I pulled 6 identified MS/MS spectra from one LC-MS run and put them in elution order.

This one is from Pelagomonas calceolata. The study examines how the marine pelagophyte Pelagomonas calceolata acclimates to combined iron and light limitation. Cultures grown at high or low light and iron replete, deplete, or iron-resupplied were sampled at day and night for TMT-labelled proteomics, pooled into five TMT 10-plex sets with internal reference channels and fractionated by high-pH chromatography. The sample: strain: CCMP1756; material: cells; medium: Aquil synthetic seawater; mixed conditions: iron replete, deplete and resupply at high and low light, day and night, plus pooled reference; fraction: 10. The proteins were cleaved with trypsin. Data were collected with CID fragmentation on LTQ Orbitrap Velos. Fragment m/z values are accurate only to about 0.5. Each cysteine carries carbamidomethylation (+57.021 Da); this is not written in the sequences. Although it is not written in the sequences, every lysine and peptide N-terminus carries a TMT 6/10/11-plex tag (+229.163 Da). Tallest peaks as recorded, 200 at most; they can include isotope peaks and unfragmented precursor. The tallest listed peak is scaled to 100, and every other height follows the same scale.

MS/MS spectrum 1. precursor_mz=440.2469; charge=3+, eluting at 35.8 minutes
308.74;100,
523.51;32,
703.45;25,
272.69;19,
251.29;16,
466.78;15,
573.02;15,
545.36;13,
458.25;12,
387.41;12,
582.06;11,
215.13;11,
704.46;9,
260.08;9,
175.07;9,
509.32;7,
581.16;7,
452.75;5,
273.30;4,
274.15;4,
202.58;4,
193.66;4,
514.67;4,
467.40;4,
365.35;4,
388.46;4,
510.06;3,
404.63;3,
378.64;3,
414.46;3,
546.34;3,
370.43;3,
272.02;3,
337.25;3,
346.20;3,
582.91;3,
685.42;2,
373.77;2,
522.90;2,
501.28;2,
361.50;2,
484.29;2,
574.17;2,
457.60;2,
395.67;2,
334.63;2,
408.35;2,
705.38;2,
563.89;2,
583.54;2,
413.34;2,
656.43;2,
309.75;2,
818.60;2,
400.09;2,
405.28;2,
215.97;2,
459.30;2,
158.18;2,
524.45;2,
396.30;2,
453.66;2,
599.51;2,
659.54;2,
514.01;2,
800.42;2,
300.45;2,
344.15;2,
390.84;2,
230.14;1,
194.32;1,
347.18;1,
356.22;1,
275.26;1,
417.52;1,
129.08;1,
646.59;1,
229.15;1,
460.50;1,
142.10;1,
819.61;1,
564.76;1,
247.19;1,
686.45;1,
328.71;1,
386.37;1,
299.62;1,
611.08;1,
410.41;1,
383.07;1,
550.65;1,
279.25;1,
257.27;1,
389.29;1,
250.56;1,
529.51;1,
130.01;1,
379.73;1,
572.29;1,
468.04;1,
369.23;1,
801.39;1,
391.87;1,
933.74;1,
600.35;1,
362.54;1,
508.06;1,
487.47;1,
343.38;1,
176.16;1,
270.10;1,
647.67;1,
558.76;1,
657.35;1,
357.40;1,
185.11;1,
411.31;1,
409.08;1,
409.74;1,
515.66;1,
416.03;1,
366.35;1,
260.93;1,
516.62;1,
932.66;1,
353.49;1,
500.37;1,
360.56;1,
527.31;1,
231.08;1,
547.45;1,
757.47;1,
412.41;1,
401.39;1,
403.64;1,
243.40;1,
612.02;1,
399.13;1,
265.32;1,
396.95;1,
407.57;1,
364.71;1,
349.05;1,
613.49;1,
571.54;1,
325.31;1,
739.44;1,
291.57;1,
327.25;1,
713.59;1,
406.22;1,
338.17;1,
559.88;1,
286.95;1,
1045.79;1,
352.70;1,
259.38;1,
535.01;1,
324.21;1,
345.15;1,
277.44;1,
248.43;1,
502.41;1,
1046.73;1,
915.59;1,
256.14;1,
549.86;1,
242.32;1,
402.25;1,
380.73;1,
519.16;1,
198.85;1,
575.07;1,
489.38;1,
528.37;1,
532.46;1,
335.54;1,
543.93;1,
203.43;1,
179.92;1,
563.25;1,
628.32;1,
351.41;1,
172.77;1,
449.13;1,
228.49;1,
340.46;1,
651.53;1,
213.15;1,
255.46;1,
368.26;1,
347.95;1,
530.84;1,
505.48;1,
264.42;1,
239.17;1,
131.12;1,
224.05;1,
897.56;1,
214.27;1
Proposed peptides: {"RDDGTSALVR": "99%"}
Calculated monoisotopic mass: 1317.7204 Da | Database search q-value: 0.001 | Organism: Pelagomonas calceolata
Peak labels:
175.07  y1
193.66  b1^2
251.29  b2^2
273.30  y5^2
308.74  b3^2
337.25  b4^2
378.64  b5-H2O^2
387.41  y3
388.46  y3+i
458.25  y4
459.30  y4+i
466.78  b7^2
467.40  y9^2
484.29  b2-NH3
501.28  b2
502.41  b2+i
523.51  b8^2
545.36  y5
546.34  y5+i
563.89  b9-H2O^2
573.02  b9^2
685.42  y7-H2O
686.45  y7-H2O+i
703.45  y7
704.46  y7+i

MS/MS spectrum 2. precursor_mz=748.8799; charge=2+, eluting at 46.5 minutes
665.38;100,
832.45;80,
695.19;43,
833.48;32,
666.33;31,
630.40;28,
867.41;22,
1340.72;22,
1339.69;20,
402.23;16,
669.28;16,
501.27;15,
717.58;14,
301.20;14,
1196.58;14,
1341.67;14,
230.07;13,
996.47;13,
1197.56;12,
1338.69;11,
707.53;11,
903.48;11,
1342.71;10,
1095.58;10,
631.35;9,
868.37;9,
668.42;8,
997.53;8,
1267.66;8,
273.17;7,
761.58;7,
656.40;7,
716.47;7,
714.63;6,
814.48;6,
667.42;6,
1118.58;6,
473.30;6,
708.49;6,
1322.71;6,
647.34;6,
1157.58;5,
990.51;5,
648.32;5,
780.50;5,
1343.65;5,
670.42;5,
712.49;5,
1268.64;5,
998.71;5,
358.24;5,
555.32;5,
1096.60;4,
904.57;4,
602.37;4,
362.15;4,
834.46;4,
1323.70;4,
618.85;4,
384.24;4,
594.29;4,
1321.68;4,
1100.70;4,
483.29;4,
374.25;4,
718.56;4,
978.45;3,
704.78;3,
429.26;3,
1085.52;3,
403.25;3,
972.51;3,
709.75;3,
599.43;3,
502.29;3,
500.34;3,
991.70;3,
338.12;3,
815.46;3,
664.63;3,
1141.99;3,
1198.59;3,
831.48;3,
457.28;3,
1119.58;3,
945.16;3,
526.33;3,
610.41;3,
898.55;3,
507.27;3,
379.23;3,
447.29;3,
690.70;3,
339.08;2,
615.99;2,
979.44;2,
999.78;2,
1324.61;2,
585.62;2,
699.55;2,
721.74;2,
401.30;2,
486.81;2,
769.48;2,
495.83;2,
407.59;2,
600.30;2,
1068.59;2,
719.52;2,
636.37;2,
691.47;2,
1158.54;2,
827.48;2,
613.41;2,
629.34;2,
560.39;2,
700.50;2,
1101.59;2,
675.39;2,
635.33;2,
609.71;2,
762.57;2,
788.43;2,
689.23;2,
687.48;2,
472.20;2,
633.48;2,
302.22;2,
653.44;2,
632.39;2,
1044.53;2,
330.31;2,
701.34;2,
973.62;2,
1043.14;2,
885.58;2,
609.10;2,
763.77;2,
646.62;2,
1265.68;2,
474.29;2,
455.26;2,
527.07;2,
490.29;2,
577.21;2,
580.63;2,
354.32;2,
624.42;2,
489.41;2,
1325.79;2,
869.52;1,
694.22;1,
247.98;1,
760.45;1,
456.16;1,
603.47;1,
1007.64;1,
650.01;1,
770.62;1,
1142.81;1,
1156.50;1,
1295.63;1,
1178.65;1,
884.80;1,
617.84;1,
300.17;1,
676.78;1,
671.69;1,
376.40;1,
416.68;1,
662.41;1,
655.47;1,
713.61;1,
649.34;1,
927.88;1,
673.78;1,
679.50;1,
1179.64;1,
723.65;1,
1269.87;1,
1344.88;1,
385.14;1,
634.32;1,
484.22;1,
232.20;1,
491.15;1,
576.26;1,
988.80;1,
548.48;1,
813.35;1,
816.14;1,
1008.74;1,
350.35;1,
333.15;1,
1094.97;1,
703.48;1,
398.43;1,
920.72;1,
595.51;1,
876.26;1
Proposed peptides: {"ATVESDASQFGR": "99%"}
Calculated monoisotopic mass: 1495.7470 Da | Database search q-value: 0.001
Peak labels:
273.17  a1
301.20  b1
374.25  a2
379.23  y3
384.24  b2-H2O
385.14  b2-H2O+i
402.23  b2
403.25  b2+i
473.30  a3
483.29  b3-H2O
484.22  b3-H2O+i
501.27  b3
502.29  b3+i
507.27  y4
594.29  y5
602.37  a4
630.40  b4
631.35  b4+i
647.34  y6-H2O
665.38  y6
666.33  y6+i
717.58  b5
718.56  b5+i
814.48  b6-H2O
815.46  b6-H2O+i
832.45  b6
833.48  b6+i
867.41  y8
868.37  y8+i
903.48  b7
904.57  b7+i
972.51  b8-H2O
973.62  b8-H2O+i
978.45  y9-H2O
990.51  b8
991.70  b8+i
996.47  y9
997.53  y9+i
1095.58  y10
1096.60  y10+i
1118.58  b9
1119.58  b9+i
1196.58  y11
1197.56  y11+i
1322.71  b11
1323.70  b11+i

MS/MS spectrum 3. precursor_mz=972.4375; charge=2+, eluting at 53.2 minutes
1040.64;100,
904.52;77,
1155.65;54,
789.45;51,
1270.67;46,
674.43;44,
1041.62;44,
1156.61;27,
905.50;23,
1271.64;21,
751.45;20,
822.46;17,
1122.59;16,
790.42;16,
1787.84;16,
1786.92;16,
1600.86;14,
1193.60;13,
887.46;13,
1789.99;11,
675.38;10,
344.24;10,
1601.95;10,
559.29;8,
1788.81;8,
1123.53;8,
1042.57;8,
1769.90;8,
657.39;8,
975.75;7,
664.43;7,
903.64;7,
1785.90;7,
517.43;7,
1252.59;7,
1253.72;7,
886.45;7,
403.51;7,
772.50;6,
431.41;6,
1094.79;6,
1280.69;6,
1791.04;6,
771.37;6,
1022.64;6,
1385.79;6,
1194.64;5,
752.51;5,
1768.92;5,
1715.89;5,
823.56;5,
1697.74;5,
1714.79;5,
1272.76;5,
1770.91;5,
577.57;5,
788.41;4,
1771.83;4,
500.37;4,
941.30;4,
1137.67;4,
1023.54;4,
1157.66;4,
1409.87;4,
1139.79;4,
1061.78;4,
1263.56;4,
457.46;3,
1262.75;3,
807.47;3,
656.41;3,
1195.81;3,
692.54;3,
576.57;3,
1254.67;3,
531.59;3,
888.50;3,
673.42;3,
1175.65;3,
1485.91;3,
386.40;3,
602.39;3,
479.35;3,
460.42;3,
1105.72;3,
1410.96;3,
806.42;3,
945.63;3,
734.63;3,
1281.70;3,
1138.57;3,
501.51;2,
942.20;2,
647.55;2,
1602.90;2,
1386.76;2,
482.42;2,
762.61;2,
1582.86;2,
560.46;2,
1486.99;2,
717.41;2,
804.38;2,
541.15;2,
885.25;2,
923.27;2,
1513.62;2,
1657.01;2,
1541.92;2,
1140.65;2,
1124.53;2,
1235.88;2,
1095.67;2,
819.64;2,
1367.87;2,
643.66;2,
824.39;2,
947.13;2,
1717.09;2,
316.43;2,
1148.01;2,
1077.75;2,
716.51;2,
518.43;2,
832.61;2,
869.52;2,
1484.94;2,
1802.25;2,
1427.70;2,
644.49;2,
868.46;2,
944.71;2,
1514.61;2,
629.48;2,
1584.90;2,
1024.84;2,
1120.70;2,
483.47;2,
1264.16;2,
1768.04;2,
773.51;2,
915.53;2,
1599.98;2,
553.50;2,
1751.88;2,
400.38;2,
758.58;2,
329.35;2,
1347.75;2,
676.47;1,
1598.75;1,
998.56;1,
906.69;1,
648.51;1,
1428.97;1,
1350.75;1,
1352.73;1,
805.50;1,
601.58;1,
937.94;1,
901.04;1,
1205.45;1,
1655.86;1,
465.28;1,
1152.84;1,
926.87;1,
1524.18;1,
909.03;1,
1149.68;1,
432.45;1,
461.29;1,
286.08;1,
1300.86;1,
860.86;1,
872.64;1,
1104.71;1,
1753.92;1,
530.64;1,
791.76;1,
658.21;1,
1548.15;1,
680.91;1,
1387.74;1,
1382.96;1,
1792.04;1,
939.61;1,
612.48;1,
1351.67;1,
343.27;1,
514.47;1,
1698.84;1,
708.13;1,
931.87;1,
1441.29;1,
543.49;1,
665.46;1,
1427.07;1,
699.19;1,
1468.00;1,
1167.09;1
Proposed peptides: {"NSQDDDAFASFGGGGGGR": "99%"}
Calculated monoisotopic mass: 1942.8608 Da | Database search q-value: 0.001 | Organism: Pelagomonas calceolata
Peak labels:
344.24  b1
431.41  b2
432.45  b2+i
460.42  y6
500.37  y7-NH3
517.43  y7
518.43  y7+i
559.29  b3
560.46  b3+i
656.41  b4-H2O
657.39  b4-NH3
658.21  b4-NH3+i
664.43  y8
665.46  y8+i
674.43  b4
675.38  b4+i
751.45  y9
752.51  y9+i
771.37  b5-H2O
772.50  b5-NH3
773.51  b5-NH3+i
789.45  b5
790.42  b5+i
804.38  y10-H2O
822.46  y10
823.56  y10+i
886.45  b6-H2O
887.46  b6-NH3
888.50  b6-NH3+i
904.52  b6
905.50  b6+i
1022.64  y12-H2O
1040.64  y12
1041.62  y12+i
1122.59  b8
1123.53  b8+i
1137.67  y13-H2O
1155.65  y13
1156.61  y13+i
1175.65  b9-H2O
1193.60  b9
1194.64  b9+i
1263.56  b10-NH3
1270.67  y14
1271.64  y14+i
1280.69  b10
1281.70  b10+i
1385.79  y15
1386.76  y15+i
1600.86  y17
1601.95  y17+i
1769.90  b17
1770.91  b17+i

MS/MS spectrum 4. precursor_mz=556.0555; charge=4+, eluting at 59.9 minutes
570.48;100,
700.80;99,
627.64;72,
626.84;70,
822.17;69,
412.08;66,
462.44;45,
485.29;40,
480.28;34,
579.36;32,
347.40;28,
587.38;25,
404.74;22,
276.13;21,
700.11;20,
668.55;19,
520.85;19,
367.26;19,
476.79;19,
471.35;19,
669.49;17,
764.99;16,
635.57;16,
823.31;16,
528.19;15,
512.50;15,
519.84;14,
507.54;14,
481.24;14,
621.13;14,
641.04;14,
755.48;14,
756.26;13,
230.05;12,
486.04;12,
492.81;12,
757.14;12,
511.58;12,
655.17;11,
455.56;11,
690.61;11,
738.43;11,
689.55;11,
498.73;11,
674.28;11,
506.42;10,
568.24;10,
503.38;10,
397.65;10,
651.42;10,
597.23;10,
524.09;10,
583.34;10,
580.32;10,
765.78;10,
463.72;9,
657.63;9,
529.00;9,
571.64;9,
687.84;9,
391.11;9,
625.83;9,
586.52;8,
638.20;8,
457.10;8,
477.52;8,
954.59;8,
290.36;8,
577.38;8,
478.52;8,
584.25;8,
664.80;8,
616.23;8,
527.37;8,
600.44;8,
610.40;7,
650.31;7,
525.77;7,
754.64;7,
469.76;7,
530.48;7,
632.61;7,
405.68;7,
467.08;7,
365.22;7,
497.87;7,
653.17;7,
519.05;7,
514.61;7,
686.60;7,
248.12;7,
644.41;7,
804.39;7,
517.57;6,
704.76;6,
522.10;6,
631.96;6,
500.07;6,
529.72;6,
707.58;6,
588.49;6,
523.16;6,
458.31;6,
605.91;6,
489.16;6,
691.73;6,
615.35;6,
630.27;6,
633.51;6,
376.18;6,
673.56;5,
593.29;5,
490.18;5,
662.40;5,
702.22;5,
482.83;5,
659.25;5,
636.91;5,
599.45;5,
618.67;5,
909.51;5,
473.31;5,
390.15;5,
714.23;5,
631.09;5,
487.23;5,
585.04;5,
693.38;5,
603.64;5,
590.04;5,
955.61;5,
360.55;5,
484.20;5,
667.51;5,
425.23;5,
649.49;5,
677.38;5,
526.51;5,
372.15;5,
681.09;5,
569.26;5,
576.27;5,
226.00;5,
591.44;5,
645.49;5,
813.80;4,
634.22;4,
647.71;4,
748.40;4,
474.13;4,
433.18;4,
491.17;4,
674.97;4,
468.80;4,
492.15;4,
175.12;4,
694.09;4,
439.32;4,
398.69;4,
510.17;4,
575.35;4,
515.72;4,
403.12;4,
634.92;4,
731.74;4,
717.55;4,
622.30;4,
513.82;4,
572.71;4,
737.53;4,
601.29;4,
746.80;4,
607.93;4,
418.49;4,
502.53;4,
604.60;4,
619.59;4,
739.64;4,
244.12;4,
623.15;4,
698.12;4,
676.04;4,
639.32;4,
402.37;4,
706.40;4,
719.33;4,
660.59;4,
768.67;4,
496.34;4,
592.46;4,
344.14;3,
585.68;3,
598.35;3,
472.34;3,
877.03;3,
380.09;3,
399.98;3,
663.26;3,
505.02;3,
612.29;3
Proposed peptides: {"HLVNEFITDDFKER": "99%"}
Calculated monoisotopic mass: 2220.1945 Da | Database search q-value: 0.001 | Organism: Pelagomonas calceolata
Peak labels:
175.12  y1
290.36  b3^2
347.40  b4^2
367.26  b1
412.08  b5^2
462.44  y5^2
480.28  b2
481.24  b2+i
485.29  b6^2
570.48  y7^2
579.36  b3
580.32  b3+i
626.84  y8^2
693.38  b4
700.80  y9^2
764.99  y10^2
822.17  y11^2

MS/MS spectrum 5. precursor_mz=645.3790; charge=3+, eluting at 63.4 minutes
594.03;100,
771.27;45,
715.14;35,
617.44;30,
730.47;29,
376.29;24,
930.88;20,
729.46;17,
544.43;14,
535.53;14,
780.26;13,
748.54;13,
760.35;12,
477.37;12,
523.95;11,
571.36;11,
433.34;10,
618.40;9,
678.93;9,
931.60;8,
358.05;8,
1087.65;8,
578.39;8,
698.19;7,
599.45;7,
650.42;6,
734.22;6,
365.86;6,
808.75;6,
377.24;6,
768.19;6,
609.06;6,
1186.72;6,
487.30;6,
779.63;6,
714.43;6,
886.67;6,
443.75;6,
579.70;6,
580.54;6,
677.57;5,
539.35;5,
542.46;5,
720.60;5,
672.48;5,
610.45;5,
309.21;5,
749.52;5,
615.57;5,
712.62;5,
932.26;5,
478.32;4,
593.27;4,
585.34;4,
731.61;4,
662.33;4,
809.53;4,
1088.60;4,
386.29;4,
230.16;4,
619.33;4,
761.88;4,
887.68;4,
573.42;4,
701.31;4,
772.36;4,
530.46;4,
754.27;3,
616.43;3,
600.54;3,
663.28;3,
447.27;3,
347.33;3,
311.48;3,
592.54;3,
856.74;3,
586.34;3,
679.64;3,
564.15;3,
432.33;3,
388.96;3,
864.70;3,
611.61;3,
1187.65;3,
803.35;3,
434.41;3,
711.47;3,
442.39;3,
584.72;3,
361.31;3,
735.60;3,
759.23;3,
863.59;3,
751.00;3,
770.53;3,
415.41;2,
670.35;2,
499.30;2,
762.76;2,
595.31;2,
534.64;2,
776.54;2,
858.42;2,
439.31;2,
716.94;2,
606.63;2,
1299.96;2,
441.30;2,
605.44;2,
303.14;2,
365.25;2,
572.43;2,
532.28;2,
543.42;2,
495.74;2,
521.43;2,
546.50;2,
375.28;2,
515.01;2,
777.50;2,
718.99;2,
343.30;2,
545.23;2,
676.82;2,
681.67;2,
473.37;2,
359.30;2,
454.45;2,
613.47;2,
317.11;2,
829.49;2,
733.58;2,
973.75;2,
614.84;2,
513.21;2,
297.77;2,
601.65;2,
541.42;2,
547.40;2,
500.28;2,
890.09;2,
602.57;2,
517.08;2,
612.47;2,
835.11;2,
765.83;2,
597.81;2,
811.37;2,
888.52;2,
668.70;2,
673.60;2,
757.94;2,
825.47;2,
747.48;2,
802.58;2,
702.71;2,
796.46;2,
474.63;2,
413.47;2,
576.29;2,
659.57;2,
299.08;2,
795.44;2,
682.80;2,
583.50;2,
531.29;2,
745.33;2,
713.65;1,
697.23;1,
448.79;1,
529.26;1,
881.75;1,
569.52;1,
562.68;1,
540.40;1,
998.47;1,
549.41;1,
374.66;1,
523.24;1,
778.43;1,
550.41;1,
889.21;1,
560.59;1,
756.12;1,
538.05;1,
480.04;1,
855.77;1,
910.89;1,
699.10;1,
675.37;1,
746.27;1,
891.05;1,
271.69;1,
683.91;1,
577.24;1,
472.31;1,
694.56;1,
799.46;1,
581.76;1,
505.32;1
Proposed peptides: {"LVETVDSNVLGTTK": "99%"}
Calculated monoisotopic mass: 1933.1138 Da | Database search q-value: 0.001 | Organism: Pelagomonas calceolata
Peak labels:
376.29  y1
377.24  y1+i
442.39  b2
477.37  y2
535.53  b8-H2O^2
544.43  b8^2
571.36  b3
572.43  b3+i
578.39  y3
594.03  b9^2
617.44  y4-H2O
672.48  b4
673.60  b4+i
678.93  b11^2
729.46  b12^2
730.47  y5-H2O
731.61  y5-H2O+i
748.54  y5
749.52  y5+i
771.27  b13-H2O^2
780.26  b13^2
1087.65  b8
1088.60  b8+i
1186.72  b9
1187.65  b9+i

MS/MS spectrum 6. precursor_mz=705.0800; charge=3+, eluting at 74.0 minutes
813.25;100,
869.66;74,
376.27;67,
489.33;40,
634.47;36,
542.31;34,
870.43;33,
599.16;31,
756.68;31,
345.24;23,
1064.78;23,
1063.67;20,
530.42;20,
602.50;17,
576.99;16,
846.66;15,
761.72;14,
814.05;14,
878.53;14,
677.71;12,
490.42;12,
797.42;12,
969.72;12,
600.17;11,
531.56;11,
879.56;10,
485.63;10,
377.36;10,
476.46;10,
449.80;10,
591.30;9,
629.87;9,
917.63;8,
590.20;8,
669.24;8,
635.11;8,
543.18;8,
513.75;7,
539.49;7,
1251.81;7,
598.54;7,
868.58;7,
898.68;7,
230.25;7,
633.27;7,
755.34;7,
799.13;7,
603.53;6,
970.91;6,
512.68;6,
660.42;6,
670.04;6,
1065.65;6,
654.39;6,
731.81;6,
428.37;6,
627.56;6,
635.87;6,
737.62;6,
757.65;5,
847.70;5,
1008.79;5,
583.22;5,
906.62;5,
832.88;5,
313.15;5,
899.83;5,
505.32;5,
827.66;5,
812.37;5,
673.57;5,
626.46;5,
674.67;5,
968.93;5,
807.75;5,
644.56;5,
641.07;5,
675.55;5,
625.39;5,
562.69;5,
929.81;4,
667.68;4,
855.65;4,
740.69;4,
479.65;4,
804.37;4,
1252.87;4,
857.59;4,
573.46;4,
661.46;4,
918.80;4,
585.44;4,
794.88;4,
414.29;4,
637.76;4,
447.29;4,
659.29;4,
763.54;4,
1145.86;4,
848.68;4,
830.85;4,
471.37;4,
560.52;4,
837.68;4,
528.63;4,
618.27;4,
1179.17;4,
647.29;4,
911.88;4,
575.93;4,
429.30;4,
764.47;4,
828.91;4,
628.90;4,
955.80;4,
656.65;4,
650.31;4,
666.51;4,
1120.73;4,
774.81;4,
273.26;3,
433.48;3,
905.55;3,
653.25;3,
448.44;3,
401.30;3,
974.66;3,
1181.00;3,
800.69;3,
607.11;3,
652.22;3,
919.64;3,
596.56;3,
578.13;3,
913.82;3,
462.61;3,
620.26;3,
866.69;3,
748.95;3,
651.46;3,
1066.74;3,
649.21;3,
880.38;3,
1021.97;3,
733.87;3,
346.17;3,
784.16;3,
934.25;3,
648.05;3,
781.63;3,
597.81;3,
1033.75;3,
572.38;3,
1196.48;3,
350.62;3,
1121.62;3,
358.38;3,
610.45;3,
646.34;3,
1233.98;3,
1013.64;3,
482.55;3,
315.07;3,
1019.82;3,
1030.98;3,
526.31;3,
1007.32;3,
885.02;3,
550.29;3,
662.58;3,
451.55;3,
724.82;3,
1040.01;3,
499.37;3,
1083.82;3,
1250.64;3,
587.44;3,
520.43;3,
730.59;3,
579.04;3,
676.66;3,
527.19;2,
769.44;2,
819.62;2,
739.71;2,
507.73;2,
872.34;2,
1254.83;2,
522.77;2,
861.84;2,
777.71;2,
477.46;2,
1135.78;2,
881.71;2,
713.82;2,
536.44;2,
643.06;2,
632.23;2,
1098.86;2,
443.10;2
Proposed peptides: {"VVAGAAEAAGGLADELLK": "99%"}
Calculated monoisotopic mass: 2112.2196 Da | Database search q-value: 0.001
Peak labels:
376.27  y1
377.36  y1+i
428.37  b2
449.80  b8^2
476.46  b9-H2O^2
485.63  b9^2
489.33  y2
490.42  y2+i
499.37  b3
542.31  b11^2
599.16  b12^2
602.50  y3
603.53  y3+i
634.47  b13^2
756.68  b15^2
813.25  b16^2
846.66  y5
847.70  y5+i
869.66  b17^2
917.63  y6
918.80  y6+i
969.72  b9
970.91  b9+i